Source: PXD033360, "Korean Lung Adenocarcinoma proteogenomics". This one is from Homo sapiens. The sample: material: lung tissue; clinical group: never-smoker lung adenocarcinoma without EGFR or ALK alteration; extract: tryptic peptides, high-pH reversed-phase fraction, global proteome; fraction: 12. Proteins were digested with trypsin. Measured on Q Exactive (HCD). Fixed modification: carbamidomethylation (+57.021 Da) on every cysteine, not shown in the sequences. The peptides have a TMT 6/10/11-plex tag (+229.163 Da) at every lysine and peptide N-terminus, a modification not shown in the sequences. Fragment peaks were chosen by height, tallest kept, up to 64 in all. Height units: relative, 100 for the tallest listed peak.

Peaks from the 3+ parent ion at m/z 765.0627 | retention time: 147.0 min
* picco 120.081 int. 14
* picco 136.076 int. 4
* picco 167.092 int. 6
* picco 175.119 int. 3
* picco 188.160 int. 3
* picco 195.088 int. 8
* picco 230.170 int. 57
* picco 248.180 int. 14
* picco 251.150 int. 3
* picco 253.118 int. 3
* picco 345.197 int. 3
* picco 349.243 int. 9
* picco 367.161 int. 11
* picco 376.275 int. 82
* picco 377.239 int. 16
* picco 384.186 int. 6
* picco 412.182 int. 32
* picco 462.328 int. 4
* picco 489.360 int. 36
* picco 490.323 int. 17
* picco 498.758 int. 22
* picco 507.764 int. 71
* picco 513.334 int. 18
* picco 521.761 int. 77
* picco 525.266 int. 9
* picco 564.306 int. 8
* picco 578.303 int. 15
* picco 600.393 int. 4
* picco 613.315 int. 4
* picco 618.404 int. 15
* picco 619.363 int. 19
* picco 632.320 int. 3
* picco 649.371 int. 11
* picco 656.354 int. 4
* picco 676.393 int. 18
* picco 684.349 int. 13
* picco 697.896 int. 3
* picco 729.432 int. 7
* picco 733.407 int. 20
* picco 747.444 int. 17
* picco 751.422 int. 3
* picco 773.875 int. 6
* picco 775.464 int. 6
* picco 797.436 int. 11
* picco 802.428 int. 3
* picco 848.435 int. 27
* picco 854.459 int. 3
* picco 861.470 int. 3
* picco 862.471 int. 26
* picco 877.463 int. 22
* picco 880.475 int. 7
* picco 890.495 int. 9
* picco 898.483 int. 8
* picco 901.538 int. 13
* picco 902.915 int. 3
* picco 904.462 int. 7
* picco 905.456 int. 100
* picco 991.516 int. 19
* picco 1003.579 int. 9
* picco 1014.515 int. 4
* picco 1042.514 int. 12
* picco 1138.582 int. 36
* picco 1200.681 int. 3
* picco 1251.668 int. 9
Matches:
  FIEGGDGHLFEDEEIK	almost certain
Mods: only the fixed ones
Calculated mass: 2292.1680 Da
Error: -0.7 ppm
Backbone bonds with an ion: 15 of 15
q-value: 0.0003
Source protein: Periostin (POSTN, Q15063)
Residues: 790-805
Protein's organism: Homo sapiens
Precursor neutral mass: 2292.166 Da
Fragment assignments: Imm-F 120.081; internal-GH-CO 167.092; internal-GH 195.088; whole tag 230.170; internal-HL 251.150; a1 349.243; y1 376.275; b1 377.239; a2 462.328; y2 489.360; b2 490.323; b8²⁺ 521.761; b9²⁺ 578.303; y3-H2O 600.393; y3 618.404; b3 619.363; b4 676.393; y4-H2O 729.432; b5 733.407; y4 747.444; b12²⁺ 773.875; b6 848.435; y5 862.471; a7 877.463; b14²⁺ 902.915; b7 905.456; y6 991.516; a8 1014.515; b8 1042.514; y7 1138.582; y8 1251.668